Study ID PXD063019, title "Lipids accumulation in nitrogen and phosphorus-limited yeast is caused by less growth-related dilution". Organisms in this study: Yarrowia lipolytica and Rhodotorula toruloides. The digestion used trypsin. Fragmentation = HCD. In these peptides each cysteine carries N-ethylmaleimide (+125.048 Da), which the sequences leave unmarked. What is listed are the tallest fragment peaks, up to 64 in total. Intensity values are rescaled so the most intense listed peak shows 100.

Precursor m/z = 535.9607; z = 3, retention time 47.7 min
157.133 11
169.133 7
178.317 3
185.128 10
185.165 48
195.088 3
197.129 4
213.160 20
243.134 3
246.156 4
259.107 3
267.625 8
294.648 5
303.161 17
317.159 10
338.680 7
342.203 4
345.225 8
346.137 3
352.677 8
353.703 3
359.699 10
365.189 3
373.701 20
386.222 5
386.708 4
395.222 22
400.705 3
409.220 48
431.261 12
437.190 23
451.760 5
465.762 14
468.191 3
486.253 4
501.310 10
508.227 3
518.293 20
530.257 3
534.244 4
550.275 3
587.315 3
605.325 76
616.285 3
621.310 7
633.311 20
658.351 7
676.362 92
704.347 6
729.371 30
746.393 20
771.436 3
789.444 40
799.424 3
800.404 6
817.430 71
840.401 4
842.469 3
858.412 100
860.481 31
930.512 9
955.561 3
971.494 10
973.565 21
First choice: GHNQPVLALASSGNIK
Assignment confidence: very strong
Could also be: none
Mods: none | Formula: C69H116N22O22 | Calculated mass: 1604.8635 Da | Bond coverage: 10 of 15 | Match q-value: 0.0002 | Precursor neutral mass: 1604.860 Da | Stretches of unproven order: G1-H2, N3-Q4, G13-K16
Peaks accounted for: 431.26 y4, 518.29 y5, 605.33 y6, 676.36 y7, 789.44 y8, 395.22 y8^2, 860.48 y9, 973.57 y10, 195.09 b2, 437.19 b4, 534.24 b5, 267.63 b5^2, 633.31 b6, 317.16 b6^2, 746.39 b7, 373.70 b7^2, 817.43 b8, 409.22 b8^2, 930.51 b9, 465.76 b9^2, 587.32 y6-18, 658.35 y7-18, 771.44 y8-18, 386.22 y8-18^2, 842.47 y9-18, 955.56 y10-18, 616.29 b6-17, 729.37 b7-17, 365.19 b7-17^2, 799.42 b8-18, 800.40 b8-17, 400.71 b8-17^2, 157.13 LA-28 internal, 169.13 PV-28 internal, 185.13 LA internal, 185.17 VL-28 internal, 197.13 PV internal, 213.16 VL internal, 346.14 SSGN internal